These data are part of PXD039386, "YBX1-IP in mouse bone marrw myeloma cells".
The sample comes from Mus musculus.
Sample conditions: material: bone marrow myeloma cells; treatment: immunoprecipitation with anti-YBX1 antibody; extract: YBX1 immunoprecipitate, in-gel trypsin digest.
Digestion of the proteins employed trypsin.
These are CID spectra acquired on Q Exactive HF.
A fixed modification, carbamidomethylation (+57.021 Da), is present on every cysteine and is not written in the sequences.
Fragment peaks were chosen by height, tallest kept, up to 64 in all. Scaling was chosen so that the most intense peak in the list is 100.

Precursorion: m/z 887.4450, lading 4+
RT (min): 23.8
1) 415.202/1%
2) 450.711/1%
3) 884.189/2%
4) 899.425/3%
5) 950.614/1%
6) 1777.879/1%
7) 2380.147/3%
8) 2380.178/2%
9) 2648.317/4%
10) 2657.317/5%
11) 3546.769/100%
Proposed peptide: KPELLQEETVPASHSSGFLGSKPEVPGPQEESR, tentative
Precursor neutral mass: 3545.751 Da
Peak labels:
899.425,y8
2380.147,y23
2648.317,b25
3546.769,p